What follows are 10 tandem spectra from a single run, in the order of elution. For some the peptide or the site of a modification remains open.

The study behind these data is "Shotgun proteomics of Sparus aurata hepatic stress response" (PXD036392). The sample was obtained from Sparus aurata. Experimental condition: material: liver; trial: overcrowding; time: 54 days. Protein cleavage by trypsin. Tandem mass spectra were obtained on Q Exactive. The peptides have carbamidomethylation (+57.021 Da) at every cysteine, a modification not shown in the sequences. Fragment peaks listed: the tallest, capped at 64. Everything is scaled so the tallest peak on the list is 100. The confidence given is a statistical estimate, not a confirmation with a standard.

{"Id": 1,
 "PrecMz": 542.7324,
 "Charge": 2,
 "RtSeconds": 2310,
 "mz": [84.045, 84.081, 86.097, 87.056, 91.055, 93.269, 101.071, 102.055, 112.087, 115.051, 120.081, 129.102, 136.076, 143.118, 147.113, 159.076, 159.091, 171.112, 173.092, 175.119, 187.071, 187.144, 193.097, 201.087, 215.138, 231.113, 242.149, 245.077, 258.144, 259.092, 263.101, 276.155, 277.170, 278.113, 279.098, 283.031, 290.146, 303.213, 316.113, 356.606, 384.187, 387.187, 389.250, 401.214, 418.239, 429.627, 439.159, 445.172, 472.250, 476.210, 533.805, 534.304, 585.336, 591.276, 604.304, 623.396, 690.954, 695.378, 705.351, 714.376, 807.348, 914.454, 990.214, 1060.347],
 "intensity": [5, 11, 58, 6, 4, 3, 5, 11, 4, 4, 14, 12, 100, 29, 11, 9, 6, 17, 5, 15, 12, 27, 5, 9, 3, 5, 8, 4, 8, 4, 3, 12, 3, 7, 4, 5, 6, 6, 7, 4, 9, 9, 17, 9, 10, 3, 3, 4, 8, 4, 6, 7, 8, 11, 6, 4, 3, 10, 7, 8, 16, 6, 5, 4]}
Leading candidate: GGYSEWEEK [99%]
Share of listed intensity explained: 36%
Protein match: Thiosulfate:glutathione sulfurtransferase-like (si:ch211-161h7.8, A0A671W8U0)
Taxon: Sparus aurata
Fragment ions:
- imm. Y, 136.076
- y6, 807.348
- y2, 276.155
- y1-H2O, 129.102
- y1, 147.113
- imm. E, 102.055
- y4, 591.276
- imm. K-NH3, 84.081
- y3-H2O, 387.187
- y2-H2O, 258.144
- b3, 278.113
- imm. W, 159.091
- a2, 87.056
- imm. E-H2O, 84.045
- b2, 115.051
- internal EWE, 445.172

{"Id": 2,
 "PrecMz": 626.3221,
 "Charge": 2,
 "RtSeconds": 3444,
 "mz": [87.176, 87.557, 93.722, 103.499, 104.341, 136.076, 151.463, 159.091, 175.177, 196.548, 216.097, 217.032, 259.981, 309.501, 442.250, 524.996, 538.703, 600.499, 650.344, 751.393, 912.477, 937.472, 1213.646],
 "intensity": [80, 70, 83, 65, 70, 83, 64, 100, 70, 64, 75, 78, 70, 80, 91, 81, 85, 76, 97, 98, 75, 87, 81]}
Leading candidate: QSVWTSTISSR [90%]
Share of listed intensity explained: 25%
Protein match: Dihydropteridine reductase (QDPR, A0A671W1N9)
Taxon: Sparus aurata
Fragment ions:
- imm. W, 159.091
- y7, 751.393
- y6, 650.344
- y8, 937.472
- b2, 216.097

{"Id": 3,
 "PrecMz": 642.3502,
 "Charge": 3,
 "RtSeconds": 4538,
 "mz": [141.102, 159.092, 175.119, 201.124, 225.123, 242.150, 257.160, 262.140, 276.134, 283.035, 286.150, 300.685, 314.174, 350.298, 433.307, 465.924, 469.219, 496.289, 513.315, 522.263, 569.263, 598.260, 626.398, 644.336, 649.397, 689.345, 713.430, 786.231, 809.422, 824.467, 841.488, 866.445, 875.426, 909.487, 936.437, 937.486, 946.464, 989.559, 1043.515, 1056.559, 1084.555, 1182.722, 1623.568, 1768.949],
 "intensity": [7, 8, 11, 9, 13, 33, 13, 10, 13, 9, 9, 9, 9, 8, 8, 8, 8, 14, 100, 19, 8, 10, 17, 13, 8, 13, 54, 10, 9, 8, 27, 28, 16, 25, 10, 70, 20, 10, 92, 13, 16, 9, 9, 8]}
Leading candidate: LGGPRGEAAGAFQSIPLQR [90%]
Share of listed intensity explained: 57%
Protein match: Peroxisomal 2,4-dienoyl-CoA reductase [(3E)-enoyl-CoA-producing] (DECR2, A0A671WMU6)
Taxon: Sparus aurata
Fragment ions:
- y4, 513.315
- b11, 937.486
- y6, 713.430
- internal LQ, 242.150
- b10, 866.445
- y7, 841.488
- a11, 909.487
- y5, 626.398
- b12, 1084.555
- y4-NH3, 496.289
- a12, 1056.559
- internal FQ, 276.134
- y4++, 257.160
- y1, 175.119
- internal SI, 201.124
- b9, 809.422
- y2-NH3, 286.150
- y7-NH3, 824.467

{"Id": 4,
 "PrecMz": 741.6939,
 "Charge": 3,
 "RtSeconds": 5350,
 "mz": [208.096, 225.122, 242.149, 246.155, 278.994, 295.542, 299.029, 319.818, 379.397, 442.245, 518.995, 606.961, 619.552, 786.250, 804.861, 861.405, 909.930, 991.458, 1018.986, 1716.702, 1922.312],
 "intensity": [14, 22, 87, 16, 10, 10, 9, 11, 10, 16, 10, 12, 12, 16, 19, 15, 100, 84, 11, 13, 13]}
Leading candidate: LQYPLEEFTRENAQEEAR [90%]
Share of listed intensity explained: 67%
Protein match: 4-aminobutyrate aminotransferase, mitochondrial (ABAT, A0A671UYV3)
Taxon: Sparus aurata
Fragment ions:
- y15++, 909.930
- b2, 242.149
- y16++, 991.458
- b2-NH3, 225.122
- y13++, 804.861
- y2, 246.155
- y14++, 861.405

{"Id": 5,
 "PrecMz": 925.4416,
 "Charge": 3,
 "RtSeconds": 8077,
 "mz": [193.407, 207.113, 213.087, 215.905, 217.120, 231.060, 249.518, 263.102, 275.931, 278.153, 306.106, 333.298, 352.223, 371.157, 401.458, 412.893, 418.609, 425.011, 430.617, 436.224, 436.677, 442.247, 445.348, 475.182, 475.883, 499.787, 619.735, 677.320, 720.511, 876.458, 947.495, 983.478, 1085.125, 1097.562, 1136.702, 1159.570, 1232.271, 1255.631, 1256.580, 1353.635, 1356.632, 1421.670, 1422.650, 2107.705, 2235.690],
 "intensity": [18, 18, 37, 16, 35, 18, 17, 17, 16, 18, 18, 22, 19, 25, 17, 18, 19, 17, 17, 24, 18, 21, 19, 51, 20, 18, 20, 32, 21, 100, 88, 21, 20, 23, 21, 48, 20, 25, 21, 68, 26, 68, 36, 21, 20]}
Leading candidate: VFRGTVTDAPDFDPSADAEALYSAMK [90%]
Share of listed intensity explained: 45%
Protein match: Annexin (ANXA6, A0A671U8B3)
Taxon: Sparus aurata
Fragment ions:
- b8, 876.458
- b9, 947.495
- y13, 1353.635
- b13, 1421.670
- internal PDFD, 475.182
- b11, 1159.570
- y13++, 677.320
- internal DPSA, 371.157
- y4, 436.224
- y12, 1256.580
- y9, 983.478
- y2, 278.153

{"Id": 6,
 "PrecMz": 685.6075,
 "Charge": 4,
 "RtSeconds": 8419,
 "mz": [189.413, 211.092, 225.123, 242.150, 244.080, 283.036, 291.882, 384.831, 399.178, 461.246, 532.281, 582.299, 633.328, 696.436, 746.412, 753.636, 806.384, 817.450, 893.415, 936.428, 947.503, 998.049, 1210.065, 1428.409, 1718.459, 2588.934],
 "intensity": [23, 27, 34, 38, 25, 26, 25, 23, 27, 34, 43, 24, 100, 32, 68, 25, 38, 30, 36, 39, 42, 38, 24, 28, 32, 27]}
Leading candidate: LQEDMQSVLERLHTLEALTASQAR [90%]
Share of listed intensity explained: 42%
Protein match: Acyl-CoA-binding domain-containing protein 5 (ACBD5, A0A671WJU3)
Taxon: Sparus aurata
Fragment ions:
- y6, 633.328
- y7, 746.412
- y5, 532.281
- y18++, 998.049
- b2, 242.150
- y4, 461.246
- b2-NH3, 225.123
- y8, 817.450

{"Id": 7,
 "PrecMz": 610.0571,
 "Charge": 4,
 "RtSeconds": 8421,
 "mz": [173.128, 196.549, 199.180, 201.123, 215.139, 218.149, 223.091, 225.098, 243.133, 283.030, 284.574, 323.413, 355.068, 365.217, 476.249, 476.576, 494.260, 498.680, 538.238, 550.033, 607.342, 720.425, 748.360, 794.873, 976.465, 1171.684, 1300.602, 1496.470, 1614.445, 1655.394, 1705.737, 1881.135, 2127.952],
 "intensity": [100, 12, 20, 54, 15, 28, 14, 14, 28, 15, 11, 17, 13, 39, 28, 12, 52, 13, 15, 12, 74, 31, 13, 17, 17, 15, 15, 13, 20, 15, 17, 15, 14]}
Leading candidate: TVMSHLDRTIFDDGELLEFAK [90%]
Share of listed intensity explained: 63%
Protein match: N-acetyltaurine hydrolase (PTER, A0A671VWX0)
Taxon: Sparus aurata
Fragment ions:
- a2, 173.128
- y5, 607.342
- b2, 201.123
- y4, 494.260
- y3, 365.217
- y6, 720.425
- y4-H2O, 476.249
- internal EL, 243.133
- y2, 218.149
- b14++, 794.873
- internal TI, 215.139
- b5-H2O, 538.238
- internal SH, 225.098

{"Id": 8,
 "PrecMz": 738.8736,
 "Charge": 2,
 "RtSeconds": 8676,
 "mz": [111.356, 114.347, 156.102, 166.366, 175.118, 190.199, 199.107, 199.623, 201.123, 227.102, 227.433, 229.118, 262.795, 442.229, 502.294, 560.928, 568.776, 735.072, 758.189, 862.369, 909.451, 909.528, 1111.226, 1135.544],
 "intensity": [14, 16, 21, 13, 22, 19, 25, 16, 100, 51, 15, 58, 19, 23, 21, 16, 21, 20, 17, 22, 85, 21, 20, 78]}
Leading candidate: DILPEFMEEVVR [90%]
Share of listed intensity explained: 60%
Protein match: Aldehyde dehydrogenase 9 family, member A1b (aldh9a1b, A0A671UQF3)
Taxon: Sparus aurata
Fragment ions:
- a2, 201.123
- y7, 909.451
- y9, 1135.544
- b2, 229.118
- internal PE, 227.102
- internal PE-CO, 199.107
- y1, 175.118
- y4, 502.294

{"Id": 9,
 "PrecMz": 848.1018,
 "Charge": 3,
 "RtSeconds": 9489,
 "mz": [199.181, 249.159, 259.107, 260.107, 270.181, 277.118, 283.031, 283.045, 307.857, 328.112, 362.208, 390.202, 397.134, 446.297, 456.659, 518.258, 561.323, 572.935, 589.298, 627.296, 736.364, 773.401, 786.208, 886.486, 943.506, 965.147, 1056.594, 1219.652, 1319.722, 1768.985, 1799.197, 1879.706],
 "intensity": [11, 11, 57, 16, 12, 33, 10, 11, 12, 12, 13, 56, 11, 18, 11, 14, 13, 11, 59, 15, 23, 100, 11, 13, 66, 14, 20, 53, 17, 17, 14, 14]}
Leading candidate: (+42.01)-SFIQAFMQQTVYLGLPDDSVLK [99%]
Share of listed intensity explained: 76%
Fragment ions:
- y7, 773.401
- y9, 943.506
- b5, 589.298
- b2-H2O, 259.107
- b3, 390.202
- y11, 1219.652
- b2, 277.118
- b6, 736.364
- y10, 1056.594
- y4, 446.297
- internal MQ, 260.107
- internal PDDSVL, 627.296
- b4, 518.258
- a3, 362.208
- y5, 561.323
- y8, 886.486
- internal PDD, 328.112

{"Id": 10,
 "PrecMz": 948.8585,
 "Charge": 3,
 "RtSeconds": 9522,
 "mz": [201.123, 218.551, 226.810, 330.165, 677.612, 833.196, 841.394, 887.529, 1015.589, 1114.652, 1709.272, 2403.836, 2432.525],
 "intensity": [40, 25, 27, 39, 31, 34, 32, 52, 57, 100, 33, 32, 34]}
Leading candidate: SLEALSEEIVSTAISTVVQNTLSALLR [60%]; alternatively something unlisted [40%]
Fragment ions:
- y10, 1114.652
- y9, 1015.589
- y8, 887.529
- b2, 201.123
- b3, 330.165
- b8-H2O, 841.394